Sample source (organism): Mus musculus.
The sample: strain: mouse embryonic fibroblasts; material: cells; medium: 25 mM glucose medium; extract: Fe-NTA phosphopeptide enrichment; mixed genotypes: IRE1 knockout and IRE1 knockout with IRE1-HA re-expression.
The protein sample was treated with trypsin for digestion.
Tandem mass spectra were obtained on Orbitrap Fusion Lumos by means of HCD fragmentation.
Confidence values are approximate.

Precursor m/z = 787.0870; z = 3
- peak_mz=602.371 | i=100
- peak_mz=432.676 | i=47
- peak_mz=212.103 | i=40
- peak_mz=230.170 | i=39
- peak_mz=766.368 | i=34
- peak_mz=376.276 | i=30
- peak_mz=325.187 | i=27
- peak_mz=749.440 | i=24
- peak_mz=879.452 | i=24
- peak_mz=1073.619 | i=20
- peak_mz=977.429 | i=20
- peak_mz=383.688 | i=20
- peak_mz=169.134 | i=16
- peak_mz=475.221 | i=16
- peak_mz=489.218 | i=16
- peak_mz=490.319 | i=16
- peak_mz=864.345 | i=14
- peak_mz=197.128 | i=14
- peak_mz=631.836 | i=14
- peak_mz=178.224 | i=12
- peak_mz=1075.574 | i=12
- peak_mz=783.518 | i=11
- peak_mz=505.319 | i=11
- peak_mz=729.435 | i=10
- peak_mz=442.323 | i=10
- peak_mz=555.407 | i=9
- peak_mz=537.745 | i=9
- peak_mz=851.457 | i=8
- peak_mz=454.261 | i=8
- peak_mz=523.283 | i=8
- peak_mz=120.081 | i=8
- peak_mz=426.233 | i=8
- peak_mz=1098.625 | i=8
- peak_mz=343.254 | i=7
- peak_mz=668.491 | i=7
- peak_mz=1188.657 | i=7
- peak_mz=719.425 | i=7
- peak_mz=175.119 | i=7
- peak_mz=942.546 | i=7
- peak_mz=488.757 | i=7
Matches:
1. (tmt)-SHS(ph)QDIPVIPNLFPEK(tmt) (95%)
Modified residues: a TMT 6/10/11-plex tag on the N-terminus, phosphorylation on S3 and a TMT 6/10/11-plex tag on K16 | Explained intensity: 78% | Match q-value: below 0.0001 | Protein: Sodium-dependent multivitamin transporter (Slc5a6, Q5U4D8) | Protein positions: 583-598 | Organism: Mus musculus | Precursor neutral mass: 2358.239 Da
What each peak is:
imm. F	120.081
int. PV-CO	169.134
int. PV	197.128
int. PN	212.103
cleaved tag	230.170
int. IPN	325.187
y1	376.276
b5-H3PO4²⁺	383.688
b5²⁺	432.676
b2	454.261
b7-H3PO4²⁺	488.757
b6²⁺	489.218
y2	505.319
b3-H3PO4	523.283
b7²⁺	537.745
y3	602.371
y4	749.440
b5-H3PO4	766.368
b5	864.345
b13²⁺	879.452
b6	977.429
y7	1073.619
b8-H3PO4	1075.574
b9-H3PO4	1188.657
Probably mixed in: (tmt)-GTVIEVNVSELGLVTQGGK(tmt), 3+, precursor 786.79. Ions: y3 490.319, y5 719.425, b5 729.435, b7 942.546